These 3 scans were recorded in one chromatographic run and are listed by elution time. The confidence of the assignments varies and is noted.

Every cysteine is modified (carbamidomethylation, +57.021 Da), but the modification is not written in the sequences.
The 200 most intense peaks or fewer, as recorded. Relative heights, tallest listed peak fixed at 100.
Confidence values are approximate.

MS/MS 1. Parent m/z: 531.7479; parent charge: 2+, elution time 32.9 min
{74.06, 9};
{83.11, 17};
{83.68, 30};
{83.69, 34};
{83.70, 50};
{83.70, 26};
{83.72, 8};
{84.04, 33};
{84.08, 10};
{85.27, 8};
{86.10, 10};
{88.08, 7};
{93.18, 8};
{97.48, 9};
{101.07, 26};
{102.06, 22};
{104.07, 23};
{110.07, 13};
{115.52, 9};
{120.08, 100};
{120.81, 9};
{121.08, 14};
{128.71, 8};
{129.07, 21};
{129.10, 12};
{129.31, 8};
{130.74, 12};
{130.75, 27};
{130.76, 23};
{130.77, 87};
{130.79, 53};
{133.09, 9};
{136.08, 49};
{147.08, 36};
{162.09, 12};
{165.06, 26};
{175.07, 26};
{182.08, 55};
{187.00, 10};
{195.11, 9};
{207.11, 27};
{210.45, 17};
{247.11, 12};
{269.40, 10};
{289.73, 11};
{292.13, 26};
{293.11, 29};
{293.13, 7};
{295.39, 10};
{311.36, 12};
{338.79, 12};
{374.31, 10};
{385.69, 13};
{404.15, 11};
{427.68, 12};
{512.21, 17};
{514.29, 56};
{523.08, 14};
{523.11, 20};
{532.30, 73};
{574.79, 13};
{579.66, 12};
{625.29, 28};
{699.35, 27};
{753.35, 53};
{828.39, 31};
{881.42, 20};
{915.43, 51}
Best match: SSEAHLQQY 90%
Peaks accounted for:
* 182.08 = y1 +Y
* 175.07 = b2 +SS
* 512.21 = b5 +EAH
* 625.29 = b6 +L
* 753.35 = b7 +Q
* 881.42 = b8 +Q
* 292.13 = y2-18
* 293.11 = y2-17
* 147.08 = a2
* 84.04 = immonium E-18
* 86.10 = immonium L/I
* 101.07 = immonium Q
* 102.06 = immonium E
* 110.07 = immonium H
* 136.08 = immonium Y
* 293.13 = y2-18 M+1

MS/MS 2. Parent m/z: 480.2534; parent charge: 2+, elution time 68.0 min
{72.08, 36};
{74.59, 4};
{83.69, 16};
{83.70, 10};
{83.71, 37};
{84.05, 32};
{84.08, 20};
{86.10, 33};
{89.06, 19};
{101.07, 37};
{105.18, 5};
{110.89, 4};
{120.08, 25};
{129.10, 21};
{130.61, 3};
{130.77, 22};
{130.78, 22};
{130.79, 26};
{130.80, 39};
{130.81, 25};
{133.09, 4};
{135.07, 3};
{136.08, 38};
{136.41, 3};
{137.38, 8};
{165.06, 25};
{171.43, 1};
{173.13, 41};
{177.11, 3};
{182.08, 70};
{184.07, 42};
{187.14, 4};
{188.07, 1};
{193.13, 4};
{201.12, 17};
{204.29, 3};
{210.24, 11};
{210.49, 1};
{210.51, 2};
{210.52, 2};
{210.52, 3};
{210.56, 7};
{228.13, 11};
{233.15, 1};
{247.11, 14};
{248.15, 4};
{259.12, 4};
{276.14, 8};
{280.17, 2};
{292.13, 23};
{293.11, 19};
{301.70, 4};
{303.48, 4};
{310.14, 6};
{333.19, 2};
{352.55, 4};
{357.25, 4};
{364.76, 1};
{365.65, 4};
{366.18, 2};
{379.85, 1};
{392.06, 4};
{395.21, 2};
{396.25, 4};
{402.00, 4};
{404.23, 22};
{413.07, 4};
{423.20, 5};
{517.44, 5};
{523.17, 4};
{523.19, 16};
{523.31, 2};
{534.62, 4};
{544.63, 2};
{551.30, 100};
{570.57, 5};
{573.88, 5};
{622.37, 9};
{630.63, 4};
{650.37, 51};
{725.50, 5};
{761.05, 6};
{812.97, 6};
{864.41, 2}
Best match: KGFAFVQY 90%
Peaks accounted for:
* 182.08 = y1 +Y
* 310.14 = y2 +Q
* 333.19 = b3 +KGF
* 404.23 = b4 +A
* 551.30 = b5 +F
* 650.37 = b6 +V
* 292.13 = y2-18
* 293.11 = y2-17
* 523.31 = a5
* 622.37 = a6
* 276.14 = int. GFA
* 366.18 = int. FAF
* 423.20 = int. GFAF
* 72.08 = immonium V
* 84.05 = immonium Q-17
* 84.08 = immonium K-17
* 101.07 = immonium Q
* 120.08 = immonium F
* 136.08 = immonium Y

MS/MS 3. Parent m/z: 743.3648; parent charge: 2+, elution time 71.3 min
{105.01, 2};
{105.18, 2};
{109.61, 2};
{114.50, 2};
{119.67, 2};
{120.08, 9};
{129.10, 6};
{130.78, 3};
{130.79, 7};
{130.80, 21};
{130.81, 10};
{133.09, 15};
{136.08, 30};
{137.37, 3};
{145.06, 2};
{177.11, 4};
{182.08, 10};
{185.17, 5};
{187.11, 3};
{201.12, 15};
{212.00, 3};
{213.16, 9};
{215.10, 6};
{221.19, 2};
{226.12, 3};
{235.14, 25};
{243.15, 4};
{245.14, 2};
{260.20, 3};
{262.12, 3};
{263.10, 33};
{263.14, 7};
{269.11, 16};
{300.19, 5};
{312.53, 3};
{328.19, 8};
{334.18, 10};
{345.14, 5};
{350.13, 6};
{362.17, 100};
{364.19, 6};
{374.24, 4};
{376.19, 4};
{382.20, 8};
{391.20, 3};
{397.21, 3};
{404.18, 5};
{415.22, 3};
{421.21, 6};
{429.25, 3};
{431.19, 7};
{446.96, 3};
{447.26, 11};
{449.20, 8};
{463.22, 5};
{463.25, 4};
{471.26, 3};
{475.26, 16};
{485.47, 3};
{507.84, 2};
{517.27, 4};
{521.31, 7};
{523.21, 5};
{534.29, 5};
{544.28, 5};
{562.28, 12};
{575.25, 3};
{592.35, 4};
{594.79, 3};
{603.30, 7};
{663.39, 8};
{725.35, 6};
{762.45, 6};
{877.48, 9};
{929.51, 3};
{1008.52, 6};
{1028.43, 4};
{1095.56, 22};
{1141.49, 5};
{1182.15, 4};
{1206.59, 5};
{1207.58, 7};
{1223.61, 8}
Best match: none found

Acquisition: Sampled organism(s): Homo sapiens. The study profiles MHC class I-presented peptides of human induced pluripotent stem cells to find pluripotency-associated peptides that could serve as shared tumor-specific antigens. Three iPSC lines were analysed either untreated or after interferon gamma treatment to raise MHC-I levels, each in two technical injections. Conditions of this sample: strain: Fibro-iPSC; material: cells; treatment: interferon gamma; dose: 40 ng/mL; time: 72 hours; extract: MHC class I immunoprecipitation (W6/32). Protease digestion: not performed. Data were collected on Q Exactive HF.